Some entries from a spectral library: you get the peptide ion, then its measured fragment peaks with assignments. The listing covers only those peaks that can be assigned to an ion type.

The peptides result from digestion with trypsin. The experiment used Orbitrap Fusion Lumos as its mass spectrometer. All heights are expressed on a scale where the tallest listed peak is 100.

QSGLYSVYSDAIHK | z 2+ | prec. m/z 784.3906
    (136.0750 47) (Y immonium)
    (147.1122 22) (y1)
    (188.1023 15) (a2)
    (198.0865 18) (b2-18)
    (199.0700 11) (b2-17)
    (216.0970 43) (b2)
    (251.1012 8) (int(YS))
    (251.1487 7) (int(IH))
    (255.1075 14) (b3-18)
    (258.1448 10) (int(SGL))
    (266.1604 44) (y2-18)
    (273.1184 37) (b3)
    (284.1709 93) (y2)
    (358.2078 20) (a4)
    (368.1915 24) (b4-18)
    (369.1760 42) (b4-17)
    (386.2028 15) (b4)
    (397.2560 18) (y3)
    (437.1652 7) (int(YSDA))
    (468.2919 23) (y4)
    (531.2540 9) (b5-18)
    (532.2400 11) (b5-17)
    (670.3502 33) (y6)
    (717.3521 8) (b7-18)
    (718.3337 10) (b7-17)
    (775.3822 36) (precursor-18^2+)
    (833.4130 79) (y7)
    (932.4801 37) (y8)
    (1001.5059 16) (y9-18)
    (1019.5114 100) (y9)
    (1082.4703 19) (b10-18)
    (1153.5135 20) (b11-18)
    (1164.5638 13) (y10-18)
    (1182.5748 80) (y10)
    (1266.6058 14) (b12-18)
    (1352.6813 25) (y12)
    (1439.7080 9) (y13)
Chance of being right: 0.99

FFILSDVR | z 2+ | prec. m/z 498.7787
    (120.0806 100) (F immonium)
    (175.1188 17) (y1)
    (199.1804 9) (int(IL-28))
    (201.1235 6) (int(LS))
    (227.1759 5) (int(IL))
    (233.1646 10) (int(FI-28))
    (261.1601 7) (int(FI))
    (267.1492 67) (a2)
    (274.1873 69) (y2)
    (295.1442 35) (b2)
    (408.2311 4) (b3)
    (476.2457 17) (y4)
    (589.3294 44) (y5)
    (702.4131 72) (y6)
    (849.4771 15) (y7)
Chance of being right: 0.99

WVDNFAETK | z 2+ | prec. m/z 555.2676
    (120.0806 31) (F immonium)
    (129.1020 21) (y1-18)
    (130.0861 7) (y1-17)
    (147.1126 12) (y1)
    (159.0915 65) (W immonium)
    (201.0874 3) (int(AE))
    (219.1129 3) (int(FA))
    (230.0772 12) (int(DN))
    (230.1497 6) (y2-18)
    (248.1606 31) (y2)
    (258.1602 75) (a2)
    (262.1184 3) (int(NF))
    (286.1551 8) (b2)
    (348.1556 4) (int(FAE))
    (359.1927 14) (y3-18)
    (377.1454 15) (int(DNF))
    (377.2023 13) (y3)
    (448.1807 9) (int(DNFA))
    (448.2400 19) (y4)
    (498.1983 4) (b4-17)
    (546.7542 9) (precursor-17^2+)
    (595.3089 12) (y5)
    (645.2666 4) (b5-17)
    (709.3506 25) (y6)
    (806.3688 9) (y7-18)
    (807.3541 8) (y7-17)
    (824.3773 100) (y7)
    (905.4393 4) (y8-18)
    (923.4453 52) (y8)
Chance of being right: 0.99

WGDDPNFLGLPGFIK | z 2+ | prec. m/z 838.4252
    (147.1120 15) (y1)
    (155.0812 7) (int(PG))
    (159.0909 42) (W immonium)
    (212.1023 18) (int(PN))
    (260.1955 9) (y2)
    (302.1487 19) (int(PGF))
    (318.1822 5) (int(FLG))
    (359.1704 13) (int(PNF))
    (415.2321 11) (int(LPGF))
    (464.2816 6) (y4)
    (472.2548 12) (int(PNFL))
    (474.1638 13) (b4)
    (561.3388 100) (y5)
    (642.3582 6) (int(PNFLGL))
    (674.4192 5) (y6)
    (731.4447 37) (y7)
    (815.3117 5) (b7-17)
    (844.5291 19) (y8)
    (991.6013 12) (y9)
    (1105.6388 12) (y10)
    (1202.6896 32) (y11)
    (1317.7169 5) (y12)
    (1489.7782 6) (y14)
Chance of being right: 0.99

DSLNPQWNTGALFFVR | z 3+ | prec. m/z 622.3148
    (159.0914 76) (W immonium)
    (175.0712 23) (a2)
    (175.1186 54) (y1)
    (203.0656 29) (b2)
    (298.1394 65) (b3-18)
    (421.2580 36) (y3)
    (568.3226 100) (y4)
    (681.4070 57) (y5)
    (809.4633 86) (y7)
    (910.5038 55) (y8)
    (1024.5472 40) (y9)
    (1192.6289 29) (y10-18)
    (1193.6074 31) (y10-17)
    (1210.6318 29) (y10)
Chance of being right: 0.99

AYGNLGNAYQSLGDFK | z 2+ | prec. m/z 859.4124
    (147.1119 30) (y1)
    (172.0708 27) (int(GN))
    (201.1230 15) (int(SL))
    (207.1119 96) (a2)
    (235.1066 47) (b2)
    (243.1078 22) (int(GNA))
    (285.1552 23) (int(GNL))
    (292.1283 29) (b3)
    (294.1805 68) (y2)
    (335.1339 23) (int(YGN))
    (389.1440 18) (b4-17)
    (406.1711 23) (b4)
    (466.2281 51) (y4)
    (491.2631 13) (a5)
    (502.2298 14) (b5-17)
    (519.2524 17) (b5)
    (562.2803 18) (y5-17)
    (579.3113 30) (y5)
    (666.3428 72) (y6)
    (673.2938 15) (b7-17)
    (776.3882 16) (y7-18)
    (777.3777 27) (y7-17)
    (794.4043 33) (y7)
    (957.4624 62) (y8)
    (1028.5038 38) (y9)
    (1142.5422 24) (y10)
    (1199.5657 100) (y11)
    (1312.6539 36) (y12)
Chance of being right: 0.99